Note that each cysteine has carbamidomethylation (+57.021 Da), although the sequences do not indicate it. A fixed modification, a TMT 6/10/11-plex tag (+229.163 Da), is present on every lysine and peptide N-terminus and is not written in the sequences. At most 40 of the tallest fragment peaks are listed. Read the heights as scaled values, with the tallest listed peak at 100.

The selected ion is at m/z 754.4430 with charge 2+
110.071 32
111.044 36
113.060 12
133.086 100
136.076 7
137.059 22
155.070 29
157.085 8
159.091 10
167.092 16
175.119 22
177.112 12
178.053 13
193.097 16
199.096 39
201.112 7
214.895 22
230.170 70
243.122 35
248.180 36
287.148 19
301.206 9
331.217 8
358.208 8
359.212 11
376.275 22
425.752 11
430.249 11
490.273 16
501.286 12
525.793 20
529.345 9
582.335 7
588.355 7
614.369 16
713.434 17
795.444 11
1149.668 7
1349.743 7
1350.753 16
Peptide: EAALVHEALVAR (firm)
PTMs: only the fixed ones; Theoretical neutral mass: 1506.8721 Da; Mass error: -0.4 ppm; Explained intensity: 35%; Order taken from the database: V10-A11
Peak annotations: H immonium (110.07), y1 (175.12), cleaved tag (230.17), a1 (331.22), b1 (359.21), b6++ (425.75), b2 (430.25), b7++ (490.27), b3 (501.29), b8++ (525.79), y5 (529.35), b9++ (582.34), b4 (614.37), b5 (713.43), y7 (795.44), y11 (1149.67)

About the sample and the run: The peptides result from digestion with trypsin.